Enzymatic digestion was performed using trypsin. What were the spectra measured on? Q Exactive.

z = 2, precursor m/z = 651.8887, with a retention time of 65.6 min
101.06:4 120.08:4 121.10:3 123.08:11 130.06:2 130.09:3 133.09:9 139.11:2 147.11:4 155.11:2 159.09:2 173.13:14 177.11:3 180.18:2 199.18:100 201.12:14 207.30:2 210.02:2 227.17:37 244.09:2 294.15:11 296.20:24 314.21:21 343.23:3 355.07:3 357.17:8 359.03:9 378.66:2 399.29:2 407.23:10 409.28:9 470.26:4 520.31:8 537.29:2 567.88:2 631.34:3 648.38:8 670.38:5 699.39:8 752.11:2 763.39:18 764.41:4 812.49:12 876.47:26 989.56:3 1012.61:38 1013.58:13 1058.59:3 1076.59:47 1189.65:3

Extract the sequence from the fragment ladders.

The neutral mass calculated from the precursor m/z 651.8887 and charge 2+ is 1301.763 Da.

We read the y series from the C-terminus, starting from water plus a proton (19.018):
y1 147.11: +128.09 = K
y2 294.15: +147.04 = M(+15.99)
y3 407.23: +113.08 = L/I
y4 520.31: +113.08 = L/I
y5 648.38: +128.07 = Q
y6 763.39: +115.01 = D
y7 876.47: +113.08 = L/I
y8 989.56: +113.09 = L/I
y9 1076.59: +87.03 = S
Remainder from the last y ion to MH+: 226.18 = tentatively L/I + L/I

b series, reading in from the N-terminus, initial value a proton (1.007):
b2 227.17: +226.16 = tentatively L/I + L/I
b3 314.21: +87.04 = S

Sequence with mass gaps: {226.16}SLLDQLLM[+15.9949]K. I and L are not distinguished.

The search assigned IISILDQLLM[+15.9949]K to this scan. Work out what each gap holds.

- II: calculated 226.168, observed 226.16
The peptide's calculated mass is 1301.763 Da.

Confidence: 0.99
Peak labels:
y1-NH3: 130.09
y1: 147.11
IS-CO internal: 173.13
a2: 199.18
IS internal: 201.12
b2: 227.17
DQ internal: 244.09
y2: 294.15
b3-H2O: 296.20
b3: 314.21
y3-CH4SO: 343.23
LDQ internal: 357.17
y3: 407.23
b4-H2O: 409.28
ILDQ internal: 470.26
y4: 520.31
y5-NH3: 631.34
y5: 648.38
y6: 763.39
y7: 876.47
y8: 989.56
y9-H2O: 1058.59
y9: 1076.59